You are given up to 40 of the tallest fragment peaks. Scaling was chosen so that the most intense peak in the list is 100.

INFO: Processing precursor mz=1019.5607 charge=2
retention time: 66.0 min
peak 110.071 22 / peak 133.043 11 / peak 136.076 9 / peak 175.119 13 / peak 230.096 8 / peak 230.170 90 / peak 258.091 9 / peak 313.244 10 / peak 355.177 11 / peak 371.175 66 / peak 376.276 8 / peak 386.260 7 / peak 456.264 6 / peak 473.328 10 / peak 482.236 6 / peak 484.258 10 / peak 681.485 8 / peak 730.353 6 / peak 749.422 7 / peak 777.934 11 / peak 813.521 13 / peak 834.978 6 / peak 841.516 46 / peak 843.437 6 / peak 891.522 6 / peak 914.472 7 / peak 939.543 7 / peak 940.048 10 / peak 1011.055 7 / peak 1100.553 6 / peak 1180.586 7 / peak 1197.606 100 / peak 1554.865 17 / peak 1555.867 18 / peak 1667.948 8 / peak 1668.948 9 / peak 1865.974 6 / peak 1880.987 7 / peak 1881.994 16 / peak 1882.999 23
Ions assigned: y1 (175.12); y4 (482.24); y6 (730.35); y7 (843.44); y8 (914.47); y9 (1100.55); y10 (1197.61); y11 (1554.87); y11++ (777.93); y12 (1667.95); y14++ (939.54); b2 (258.09); b3 (371.18); b4 (484.26); b5 (841.52); y10-NH3 (1180.59); a1 (133.04); a2 (230.10); a4 (456.26); a5 (813.52); prec-NH3++ (1011.06); internal PWA (355.18); internal PLLK[TMT6plex] (681.49); imm Y (136.08); intact tag (230.17); y14++ isotope (940.05); y11 isotope (1555.87); y12 isotope (1668.95)
Best candidate: C[Carbamidomethyl]PLLK[TMT6plex]PWALTFSYGR
Probability correct: 99%
Modifications: carbamidomethylation on C1 and a TMT 6/10/11-plex tag on K5
Backbone bonds with an ion: 11 of 14
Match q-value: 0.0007
Observed mass: 2037.107 Da
Order taken from the database: T10-F11, S12-G14

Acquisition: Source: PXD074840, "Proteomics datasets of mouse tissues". organism=Mus musculus. Experimental condition: strain: C57BL/6N; sex: male and female mixed in TMT set. The protease here was trypsin. Data were collected with HCD fragmentation on Orbitrap Exploris 240.